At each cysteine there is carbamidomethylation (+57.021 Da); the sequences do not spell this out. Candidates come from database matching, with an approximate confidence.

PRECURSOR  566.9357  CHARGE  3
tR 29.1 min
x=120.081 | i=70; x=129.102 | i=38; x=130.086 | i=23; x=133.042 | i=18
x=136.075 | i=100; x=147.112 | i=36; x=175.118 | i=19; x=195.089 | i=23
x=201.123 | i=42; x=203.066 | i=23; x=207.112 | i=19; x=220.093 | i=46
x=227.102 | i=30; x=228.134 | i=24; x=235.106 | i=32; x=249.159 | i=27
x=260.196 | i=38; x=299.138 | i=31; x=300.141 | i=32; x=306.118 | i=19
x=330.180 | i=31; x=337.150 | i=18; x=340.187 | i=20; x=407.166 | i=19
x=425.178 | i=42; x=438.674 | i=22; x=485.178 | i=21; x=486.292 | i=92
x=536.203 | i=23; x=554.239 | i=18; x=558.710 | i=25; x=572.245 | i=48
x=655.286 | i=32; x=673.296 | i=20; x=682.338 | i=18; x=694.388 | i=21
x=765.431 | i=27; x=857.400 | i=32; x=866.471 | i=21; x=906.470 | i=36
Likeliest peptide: HGETFTCTAAHPELK - 99%
Modified residues: only the fixed ones | Elemental formula: C73H111N21O24S | Monoisotopic mass: 1697.7832 Da | Precursor mass error: +1.2 ppm | Cleavages seen: 10 of 14 | Neutral mass: 1697.785 Da | Specificity: one end was not made by the enzyme | Order not shown by the fragments: H1-G2, E3-T4, A10-H11, P12-E13
Labelled peaks: 120.081 Imm-F, 129.102 y1-18, 130.086 y1-17, 133.042 Imm-C(cam), 147.112 y1, 195.089 b2, 227.102 int. PE, 260.196 y2, 306.118 b3-18, 337.150 b6(2+), 340.187 int. PEL, 407.166 b4-18, 425.178 b4, 486.292 y4, 554.239 b5-18, 572.245 b5, 655.286 b6-18, 673.296 b6, 694.388 y6, 765.431 y7, 866.471 y8

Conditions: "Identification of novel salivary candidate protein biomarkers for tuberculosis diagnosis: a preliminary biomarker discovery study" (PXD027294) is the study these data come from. The sample under study is from Homo sapiens. Sample conditions: material: saliva. Digestion: trypsin. Acquired on Q Exactive with HCD.